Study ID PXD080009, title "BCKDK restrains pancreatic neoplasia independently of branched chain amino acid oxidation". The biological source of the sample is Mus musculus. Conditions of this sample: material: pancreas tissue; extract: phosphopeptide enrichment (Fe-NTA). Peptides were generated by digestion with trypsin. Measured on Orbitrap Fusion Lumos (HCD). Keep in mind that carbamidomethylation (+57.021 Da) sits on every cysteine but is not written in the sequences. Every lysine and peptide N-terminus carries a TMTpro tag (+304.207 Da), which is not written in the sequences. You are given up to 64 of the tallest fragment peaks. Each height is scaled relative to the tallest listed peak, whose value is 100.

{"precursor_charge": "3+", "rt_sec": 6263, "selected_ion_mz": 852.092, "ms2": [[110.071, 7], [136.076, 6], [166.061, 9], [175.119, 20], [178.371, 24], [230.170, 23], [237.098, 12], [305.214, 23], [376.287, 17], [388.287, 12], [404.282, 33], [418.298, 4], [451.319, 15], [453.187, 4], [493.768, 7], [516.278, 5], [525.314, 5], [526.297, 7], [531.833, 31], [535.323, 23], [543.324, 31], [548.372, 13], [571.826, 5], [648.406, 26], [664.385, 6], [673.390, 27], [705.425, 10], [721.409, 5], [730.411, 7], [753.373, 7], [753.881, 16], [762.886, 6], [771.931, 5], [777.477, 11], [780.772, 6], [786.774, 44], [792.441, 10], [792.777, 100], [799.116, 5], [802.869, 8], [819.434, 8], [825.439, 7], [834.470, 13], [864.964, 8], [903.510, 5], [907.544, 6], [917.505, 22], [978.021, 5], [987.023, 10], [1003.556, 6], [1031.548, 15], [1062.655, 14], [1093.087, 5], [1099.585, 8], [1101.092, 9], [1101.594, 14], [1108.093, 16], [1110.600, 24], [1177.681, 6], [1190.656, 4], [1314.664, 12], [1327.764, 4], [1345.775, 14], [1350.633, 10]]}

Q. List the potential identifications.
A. VMLGET(ph)NPADS(ph)KPGTIR
Posterior probability: 99%

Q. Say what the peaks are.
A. 404.282 -> b1 | 543.324 -> y5 | 648.406 -> b3 | 305.214 -> cleaved tag | 535.323 -> b2 | 917.505 -> b6-H3PO4 | 175.119 -> y1 | 376.287 -> a1 | 1031.548 -> b7-H3PO4 | 834.470 -> b5 | 1314.664 -> b10-H3PO4 | 705.425 -> b4 | 819.434 -> precursor-H3PO4(3+) | 526.297 -> y5-NH3 | 664.385 -> y10-H3PO4(2+) | 721.409 -> y11-H3PO4(2+) | 525.314 -> y5-H2O | 1327.764 -> y10-H3PO4